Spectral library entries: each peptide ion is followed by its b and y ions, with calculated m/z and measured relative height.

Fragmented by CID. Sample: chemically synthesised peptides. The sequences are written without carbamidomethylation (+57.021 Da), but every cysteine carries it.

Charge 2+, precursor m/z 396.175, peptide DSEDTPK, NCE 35
147.11 2 y1
203.07 35 b2
244.17 21 y2
295.15 1 y5^2
332.11 6 b3
338.66 10 y6^2
345.21 14 y3
447.14 5 b4
460.24 66 y4
548.18 8 b5
589.28 100 y5
645.24 1 b6
676.31 2 y6

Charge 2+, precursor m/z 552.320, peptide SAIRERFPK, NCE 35
159.08 3 b2
244.17 18 y2
272.16 6 b3
274.17 1 y4^2
279.16 2 b5^2
357.21 100 b6^2
391.23 27 y3
416.74 42 y6^2
428.26 27 b4
430.74 38 b7^2
473.29 32 y7^2
479.27 17 b8^2
508.80 9 y8^2
547.34 26 y4
557.30 16 b5
676.38 25 y5
713.41 21 b6
832.48 3 y6
860.47 3 b7
945.56 1 y7
957.53 10 b8

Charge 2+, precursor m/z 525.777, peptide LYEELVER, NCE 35
175.12 3 y1
277.15 28 b2
304.16 11 y2
323.18 1 y5^2
387.70 1 y6^2
403.23 18 y3
406.20 8 b3
469.23 4 y7^2
516.31 20 y4
535.24 3 b4
645.36 24 y5
648.32 8 b5
747.39 6 b6
774.40 100 y6
876.43 3 b7
937.46 7 y7

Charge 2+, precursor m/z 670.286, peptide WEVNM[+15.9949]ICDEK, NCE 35
276.16 13 y2
316.13 41 b2
391.18 10 y3
406.17 1 y6^2
415.20 13 b3
463.19 1 y7^2
512.73 8 y8^2
529.24 3 b4
551.21 29 y4
577.25 2 y9^2
664.30 12 y5
676.28 1 b5
789.36 7 b6
811.33 13 y6
925.38 69 y7
949.39 5 b7
1024.44 100 y8
1064.42 22 b8
1153.49 13 y9
1193.46 5 b9